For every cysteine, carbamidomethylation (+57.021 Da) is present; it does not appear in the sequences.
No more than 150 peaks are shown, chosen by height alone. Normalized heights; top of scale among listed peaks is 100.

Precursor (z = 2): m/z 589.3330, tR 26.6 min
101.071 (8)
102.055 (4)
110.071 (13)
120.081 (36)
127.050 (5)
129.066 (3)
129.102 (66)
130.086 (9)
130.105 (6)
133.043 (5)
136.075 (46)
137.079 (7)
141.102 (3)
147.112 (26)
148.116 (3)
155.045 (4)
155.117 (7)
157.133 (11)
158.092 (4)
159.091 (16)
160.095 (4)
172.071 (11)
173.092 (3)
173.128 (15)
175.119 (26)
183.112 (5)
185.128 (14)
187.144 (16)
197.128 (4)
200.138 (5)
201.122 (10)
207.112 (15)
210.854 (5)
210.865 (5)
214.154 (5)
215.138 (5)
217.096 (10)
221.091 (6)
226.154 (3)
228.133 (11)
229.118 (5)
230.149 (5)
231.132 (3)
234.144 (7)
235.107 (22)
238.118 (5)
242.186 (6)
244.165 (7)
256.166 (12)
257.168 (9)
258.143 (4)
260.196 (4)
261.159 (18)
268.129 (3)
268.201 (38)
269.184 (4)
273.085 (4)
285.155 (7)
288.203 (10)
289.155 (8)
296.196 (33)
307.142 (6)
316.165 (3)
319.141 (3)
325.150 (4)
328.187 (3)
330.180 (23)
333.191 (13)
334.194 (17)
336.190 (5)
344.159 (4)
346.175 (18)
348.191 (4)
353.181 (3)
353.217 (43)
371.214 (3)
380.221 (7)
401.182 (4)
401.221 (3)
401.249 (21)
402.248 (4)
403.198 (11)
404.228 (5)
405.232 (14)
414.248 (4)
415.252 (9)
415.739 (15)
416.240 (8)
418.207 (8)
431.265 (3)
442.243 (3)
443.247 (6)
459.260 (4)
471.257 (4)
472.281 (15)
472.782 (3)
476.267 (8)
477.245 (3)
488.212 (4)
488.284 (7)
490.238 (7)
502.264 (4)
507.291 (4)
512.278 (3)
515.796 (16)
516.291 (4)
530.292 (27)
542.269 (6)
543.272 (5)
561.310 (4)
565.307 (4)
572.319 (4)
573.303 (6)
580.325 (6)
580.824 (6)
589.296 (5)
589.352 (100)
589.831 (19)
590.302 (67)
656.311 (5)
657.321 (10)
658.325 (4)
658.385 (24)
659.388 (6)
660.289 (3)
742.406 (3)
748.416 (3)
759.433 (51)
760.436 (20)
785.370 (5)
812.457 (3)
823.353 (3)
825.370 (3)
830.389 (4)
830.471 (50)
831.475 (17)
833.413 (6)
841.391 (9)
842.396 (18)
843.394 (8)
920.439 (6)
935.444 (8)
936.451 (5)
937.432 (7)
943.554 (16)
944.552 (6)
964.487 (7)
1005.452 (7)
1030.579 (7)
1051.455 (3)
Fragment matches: 175.119 y1 +R, 288.203 y2 +I, 401.249 y3 +P[Oxidation], 530.292 y4 +E, 658.385 y5 +K, 759.433 y6 +T, 380.221 y6 2+, 830.471 y7 +A, 415.739 y7 2+, 943.554 y8 +L, 472.281 y8 2+, 1030.579 y9 +S, 515.796 y9 2+, 235.107 b2 +FS, 348.191 b3 +L, 158.092 y1-NH3, 512.278 y4-H2O, 742.406 y6-NH3, 371.214 y6-H2O 2+, 812.457 y7-H2O, 217.096 b2-H2O, 330.180 b3-H2O, 401.221 b4-H2O, 502.264 b5-H2O, 207.112 a2, 580.325 precursor-H2O 2+, 102.055 imm E, 120.081 imm F, 416.240 y7 2+ 13C, 472.782 y8 2+ 13C, 580.824 precursor-H2O 2+ 13C, 659.388 y5 13C, 760.436 y6 13C, 831.475 y7 13C, 944.552 y8 13C
Proposed peptide: FSLATKEP[Oxidation]IR (prob. 90%)
Modified residues: oxidation on P8 | Calculated monoisotopic mass: 1176.6503 Da | Mass error: +1.0 ppm | Intensity explained: 31% | Bond coverage: 9 of 9 | Measured neutral mass: 1176.651 Da

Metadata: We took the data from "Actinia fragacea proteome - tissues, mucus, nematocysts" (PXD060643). The sample comes from Actinia fragacea. Recorded for this sample: material: nematocysts; extract: SDT buffer protein extract, trypsin digest. Enzyme: trypsin. Instrument | Q Exactive HF.